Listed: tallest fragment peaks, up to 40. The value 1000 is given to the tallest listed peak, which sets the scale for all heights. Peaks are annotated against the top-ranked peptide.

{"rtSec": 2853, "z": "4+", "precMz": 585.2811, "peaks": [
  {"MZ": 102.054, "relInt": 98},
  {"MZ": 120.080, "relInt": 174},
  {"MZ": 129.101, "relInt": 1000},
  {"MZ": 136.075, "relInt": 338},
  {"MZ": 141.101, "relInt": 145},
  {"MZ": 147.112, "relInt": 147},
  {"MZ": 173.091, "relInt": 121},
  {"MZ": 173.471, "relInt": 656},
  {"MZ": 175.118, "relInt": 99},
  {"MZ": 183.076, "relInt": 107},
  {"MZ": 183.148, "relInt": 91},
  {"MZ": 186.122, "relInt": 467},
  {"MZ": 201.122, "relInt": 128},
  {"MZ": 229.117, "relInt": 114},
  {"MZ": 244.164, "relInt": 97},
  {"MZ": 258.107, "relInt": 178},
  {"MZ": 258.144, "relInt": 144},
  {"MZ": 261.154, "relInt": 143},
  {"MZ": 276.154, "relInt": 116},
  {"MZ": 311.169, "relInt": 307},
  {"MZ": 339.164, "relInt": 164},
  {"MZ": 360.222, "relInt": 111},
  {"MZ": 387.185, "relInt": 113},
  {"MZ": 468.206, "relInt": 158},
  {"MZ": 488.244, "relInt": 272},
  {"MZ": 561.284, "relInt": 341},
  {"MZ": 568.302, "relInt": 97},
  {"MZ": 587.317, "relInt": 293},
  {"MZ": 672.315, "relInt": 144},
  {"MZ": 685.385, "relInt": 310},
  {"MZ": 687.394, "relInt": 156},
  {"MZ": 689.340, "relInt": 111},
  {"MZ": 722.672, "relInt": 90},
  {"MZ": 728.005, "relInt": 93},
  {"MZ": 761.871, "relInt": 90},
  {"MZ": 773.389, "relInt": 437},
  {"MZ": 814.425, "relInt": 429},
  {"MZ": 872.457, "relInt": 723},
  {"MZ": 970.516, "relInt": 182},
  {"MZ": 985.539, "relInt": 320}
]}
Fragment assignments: no ion series assigned
Assignment: no confident match

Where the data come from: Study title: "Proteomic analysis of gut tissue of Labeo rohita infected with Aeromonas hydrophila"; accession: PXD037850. Sample: Labeo rohita. Recorded for this sample: material: intestine tissue; treatment: vehicle (PBS injection); time: 48 hours post infection. Protein cleavage by trypsin. Fragmentation by HCD; spectra measured on Orbitrap Fusion.